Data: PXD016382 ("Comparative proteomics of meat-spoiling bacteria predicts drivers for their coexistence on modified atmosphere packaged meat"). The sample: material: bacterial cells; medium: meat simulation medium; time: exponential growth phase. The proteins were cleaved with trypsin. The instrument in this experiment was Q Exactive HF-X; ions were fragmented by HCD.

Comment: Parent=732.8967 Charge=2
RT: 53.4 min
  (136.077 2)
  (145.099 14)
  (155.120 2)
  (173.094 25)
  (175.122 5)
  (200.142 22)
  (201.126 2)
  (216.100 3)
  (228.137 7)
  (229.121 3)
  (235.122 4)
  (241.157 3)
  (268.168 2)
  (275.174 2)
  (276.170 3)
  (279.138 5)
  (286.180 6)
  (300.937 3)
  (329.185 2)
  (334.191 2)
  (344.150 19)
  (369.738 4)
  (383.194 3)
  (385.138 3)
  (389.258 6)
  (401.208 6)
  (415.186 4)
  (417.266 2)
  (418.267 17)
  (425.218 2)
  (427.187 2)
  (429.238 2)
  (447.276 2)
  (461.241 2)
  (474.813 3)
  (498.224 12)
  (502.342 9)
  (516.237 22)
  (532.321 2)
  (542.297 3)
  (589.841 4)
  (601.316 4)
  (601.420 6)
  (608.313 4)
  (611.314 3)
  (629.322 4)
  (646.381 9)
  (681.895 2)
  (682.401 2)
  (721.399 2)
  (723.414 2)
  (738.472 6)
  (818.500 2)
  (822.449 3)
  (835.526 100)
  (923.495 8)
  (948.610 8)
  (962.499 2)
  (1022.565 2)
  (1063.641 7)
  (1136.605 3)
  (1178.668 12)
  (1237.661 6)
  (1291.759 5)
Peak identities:
200.142 → a2
201.126 → y2-NH3
228.137 → b2
275.174 → y3
329.185 → b3
425.218 → b4-H2O
461.241 → y5
542.297 → b5
608.313 → y6
721.399 → y7
822.449 → y8
923.495 → y9
1022.565 → y10
1136.605 → y11
1237.661 → y12
Match: [Carbamidomethyl]-GITNVTTIFADGAK [0.75]
Neutral mass: 1463.779 Da